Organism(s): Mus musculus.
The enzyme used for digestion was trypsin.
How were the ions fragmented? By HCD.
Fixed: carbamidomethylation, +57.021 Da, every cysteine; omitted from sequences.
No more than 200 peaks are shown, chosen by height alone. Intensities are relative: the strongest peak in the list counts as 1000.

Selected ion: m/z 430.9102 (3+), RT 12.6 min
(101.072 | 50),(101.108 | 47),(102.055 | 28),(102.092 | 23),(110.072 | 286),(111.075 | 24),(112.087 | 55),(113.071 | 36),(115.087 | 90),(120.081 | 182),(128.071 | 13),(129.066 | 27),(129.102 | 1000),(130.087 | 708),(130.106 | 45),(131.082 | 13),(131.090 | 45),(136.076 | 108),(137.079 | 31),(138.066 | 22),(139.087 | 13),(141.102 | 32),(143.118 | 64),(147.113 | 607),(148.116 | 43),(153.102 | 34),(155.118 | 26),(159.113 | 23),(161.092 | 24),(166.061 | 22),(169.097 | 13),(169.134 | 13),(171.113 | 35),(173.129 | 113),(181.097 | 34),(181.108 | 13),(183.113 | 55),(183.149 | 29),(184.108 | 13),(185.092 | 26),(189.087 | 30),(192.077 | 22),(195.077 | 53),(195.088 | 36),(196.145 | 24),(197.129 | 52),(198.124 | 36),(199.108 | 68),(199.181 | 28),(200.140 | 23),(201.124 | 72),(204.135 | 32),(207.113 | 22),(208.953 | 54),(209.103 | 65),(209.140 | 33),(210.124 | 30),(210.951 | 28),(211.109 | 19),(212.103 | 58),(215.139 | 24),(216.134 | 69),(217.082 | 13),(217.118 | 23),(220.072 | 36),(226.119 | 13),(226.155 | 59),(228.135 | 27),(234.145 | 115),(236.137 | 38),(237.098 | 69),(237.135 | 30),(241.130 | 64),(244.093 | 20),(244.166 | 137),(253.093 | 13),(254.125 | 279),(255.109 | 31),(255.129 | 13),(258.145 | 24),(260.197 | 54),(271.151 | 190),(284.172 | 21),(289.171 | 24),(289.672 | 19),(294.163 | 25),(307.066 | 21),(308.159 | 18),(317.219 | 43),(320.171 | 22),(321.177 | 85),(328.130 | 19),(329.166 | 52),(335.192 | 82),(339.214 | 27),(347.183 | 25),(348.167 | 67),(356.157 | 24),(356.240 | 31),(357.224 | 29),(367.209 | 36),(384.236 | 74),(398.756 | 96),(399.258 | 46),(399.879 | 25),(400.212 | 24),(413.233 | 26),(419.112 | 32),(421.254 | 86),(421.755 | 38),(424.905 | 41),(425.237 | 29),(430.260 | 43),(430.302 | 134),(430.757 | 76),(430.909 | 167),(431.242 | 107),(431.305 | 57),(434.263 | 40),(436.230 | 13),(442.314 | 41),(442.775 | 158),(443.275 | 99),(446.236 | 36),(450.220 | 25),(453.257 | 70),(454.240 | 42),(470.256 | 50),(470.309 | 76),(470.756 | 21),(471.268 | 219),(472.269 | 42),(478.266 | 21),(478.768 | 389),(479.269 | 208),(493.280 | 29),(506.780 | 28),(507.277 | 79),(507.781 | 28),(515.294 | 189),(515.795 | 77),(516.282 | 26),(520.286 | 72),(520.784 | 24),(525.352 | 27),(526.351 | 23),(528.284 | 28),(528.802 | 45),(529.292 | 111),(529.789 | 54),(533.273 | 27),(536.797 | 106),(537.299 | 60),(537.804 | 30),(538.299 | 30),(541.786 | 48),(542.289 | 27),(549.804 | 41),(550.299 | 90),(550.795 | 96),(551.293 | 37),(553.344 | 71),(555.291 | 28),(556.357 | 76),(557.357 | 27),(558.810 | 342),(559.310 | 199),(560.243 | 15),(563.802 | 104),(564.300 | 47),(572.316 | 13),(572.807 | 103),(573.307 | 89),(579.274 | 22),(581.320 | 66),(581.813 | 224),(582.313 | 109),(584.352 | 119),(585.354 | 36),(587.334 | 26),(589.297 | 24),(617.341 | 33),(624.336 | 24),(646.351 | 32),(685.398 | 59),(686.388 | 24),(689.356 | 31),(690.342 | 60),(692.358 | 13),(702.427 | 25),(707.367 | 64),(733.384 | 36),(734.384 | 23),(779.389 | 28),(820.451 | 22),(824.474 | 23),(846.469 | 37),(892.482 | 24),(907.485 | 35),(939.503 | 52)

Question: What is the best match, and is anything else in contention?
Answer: NRISITRDTSK [confident, 99%]

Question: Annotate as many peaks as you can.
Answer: y1-H2O at 129.102, y1-NH3 at 130.087, y1 at 147.113, b8^2+ at 478.768, b2-NH3 at 254.125, b4 at 471.268, b8^2+ isotope at 479.269, b2 at 271.151, precursor^3+ at 430.909, b5 at 584.352, y2 at 234.145, internal IS-CO at 173.129, b9^2+ at 529.292, precursor^3+ isotope at 431.242, b10-H2O^2+ at 563.802, b10^2+ at 572.807, a4 at 443.275, b10^2+ isotope at 573.307, b7^2+ at 421.254, y3 at 335.192, internal RISI at 470.309, a5 at 556.357, b3 at 384.236, internal IS at 201.124, b9-H2O^2+ at 520.286, b4-H2O at 453.257, y2-H2O at 216.134, y6 at 707.367, y6-NH3 at 690.342, b6 at 685.398, internal IS-H2O at 183.113, imm(R-NH3) at 112.087, b9^2+ isotope at 529.789, b8-NH3 at 939.503, internal IT-H2O at 197.129, b8-NH3^2+ at 470.256, b10-H2O^2+ isotope at 564.300, imm(K) at 101.108, y1-H2O isotope at 130.106, y1-NH3 isotope at 131.090, y1 isotope at 148.116, b4 isotope at 472.269, precursor-H2O^3+ at 424.905, b7^2+ isotope at 421.755, b4^2+ at 236.137, b5 isotope at 585.354, b3-NH3 at 367.209, y8 at 907.485, y6-H2O at 689.356, a3 at 356.240, internal TS at 189.087, precursor-H2O^3+ isotope at 425.237, internal RIS at 357.224, a5 isotope at 557.357, internal RIS-H2O at 339.214, y4 at 450.220, y5-NH3 at 589.297, b9-H2O^2+ isotope at 520.784, internal IT at 215.139, internal TS-CO at 161.092, b7-NH3 at 824.474, y2-NH3 at 217.118, y7 at 820.451, b8-NH3^2+ isotope at 470.756, b3-NH3^2+ at 184.108, b2-NH3 isotope at 255.129, internal DT at 217.082

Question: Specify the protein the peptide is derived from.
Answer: Ig heavy chain V region 3-6 (Ighv3-6, P18531), residues 84 to 94; it is shared, with other genes numbering 10.